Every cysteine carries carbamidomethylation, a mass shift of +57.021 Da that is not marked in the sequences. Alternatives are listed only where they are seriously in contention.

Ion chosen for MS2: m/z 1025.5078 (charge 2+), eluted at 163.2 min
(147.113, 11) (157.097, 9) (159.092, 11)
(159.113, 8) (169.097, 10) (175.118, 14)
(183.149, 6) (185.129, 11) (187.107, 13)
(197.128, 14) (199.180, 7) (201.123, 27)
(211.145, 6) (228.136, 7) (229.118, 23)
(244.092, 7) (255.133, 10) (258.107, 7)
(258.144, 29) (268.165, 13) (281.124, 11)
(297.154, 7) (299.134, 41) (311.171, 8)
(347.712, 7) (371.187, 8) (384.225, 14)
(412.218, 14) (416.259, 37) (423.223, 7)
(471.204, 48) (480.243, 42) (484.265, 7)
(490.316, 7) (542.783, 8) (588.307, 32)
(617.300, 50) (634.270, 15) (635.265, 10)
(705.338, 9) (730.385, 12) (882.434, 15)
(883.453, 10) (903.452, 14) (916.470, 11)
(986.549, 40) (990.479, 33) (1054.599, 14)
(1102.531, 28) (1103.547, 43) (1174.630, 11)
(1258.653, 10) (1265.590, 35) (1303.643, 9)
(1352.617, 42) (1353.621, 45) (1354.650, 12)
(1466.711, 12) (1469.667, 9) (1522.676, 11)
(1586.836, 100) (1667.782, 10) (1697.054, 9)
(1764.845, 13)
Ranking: {"VSVPSNLSYGEWLHGFEK with an M+1 precursor": 0.90}
Elemental formula: C95H137N23O28 | Theoretical neutral mass: 2048.0003 Da | Matched intensity: 38% | Cleavages seen: 11 of 17 | Protein match: Kinectin (KTN1, Q86UP2) | Residues: 1083-1100 | Species: Homo sapiens | Observed mass: 2049.001 Da (M+1 peak) | Order taken from the database: V1-S2, P4-L7, G10-E11, F16-E17
Ions assigned: {"y1": 147.113, "y3": 423.223, "y4": 480.243, "y5": 617.300, "y6": 730.385, "y7": 916.470, "y9": 1102.531, "y10": 1265.590, "y11": 1352.617, "y15(2+)": 882.434, "b2": 187.107, "y2-H2O": 258.144, "b2-H2O": 169.097, "b3-H2O": 268.165, "a2": 159.113, "int PSN-H2O": 281.124, "int PSN": 299.134, "int PSNL": 412.218, "imm(W)": 159.092, "y11 isotope": 1353.621}

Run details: Derived from Homo sapiens. Conditions of this sample: material: colon mucosa biopsy; clinical group: rheumatoid arthritis, gastrointestinal healthy; method: label-free LC-MS/MS, Q Exactive Plus, positive DDA. The digest was prepared with trypsin. For these spectra the fragmentation method was HCD.